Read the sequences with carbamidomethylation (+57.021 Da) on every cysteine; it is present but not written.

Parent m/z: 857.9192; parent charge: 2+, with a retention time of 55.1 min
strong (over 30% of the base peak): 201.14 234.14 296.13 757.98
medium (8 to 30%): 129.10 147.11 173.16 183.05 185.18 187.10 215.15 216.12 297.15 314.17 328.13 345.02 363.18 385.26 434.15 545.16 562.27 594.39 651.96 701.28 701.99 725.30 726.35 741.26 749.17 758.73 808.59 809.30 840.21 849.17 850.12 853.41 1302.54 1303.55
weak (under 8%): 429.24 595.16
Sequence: VTLVDSSCKYQAESK
Confidence: very high
Mods: only the fixed ones
Precursor error: -0.3 ppm
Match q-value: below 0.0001
Organism: Mus musculus
Neutral mass: 1713.824 Da
Residues the ladder does not order: S6-C8
Assignments: 129.10 = y1-H2O, 147.11 = y1, 173.16 = a2, 183.05 = b2-H2O, 201.14 = b2, 234.14 = y2, 296.13 = b3-H2O, 314.17 = b3, 363.18 = y3, 385.26 = a4, 434.15 = y4, 545.16 = y5-NH3, 562.27 = y5, 594.39 = y10++, 651.96 = y11++, 701.28 = y12++, 725.30 = y6, 726.35 = y6 M+1, 757.98 = y13++, 808.59 = y14++, 849.17 = precursor-H2O++, 853.41 = y7, 1302.54 = y11, 1303.55 = y11 M+1

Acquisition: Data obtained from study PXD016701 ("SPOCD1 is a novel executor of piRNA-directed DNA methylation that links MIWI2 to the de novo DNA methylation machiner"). The sample was prepared from Mus musculus. Enzyme: trypsin. Acquisition details: instrument Orbitrap Fusion Lumos, fragmentation HCD. Fragment masses are of low resolution, good to about 0.5 m/z.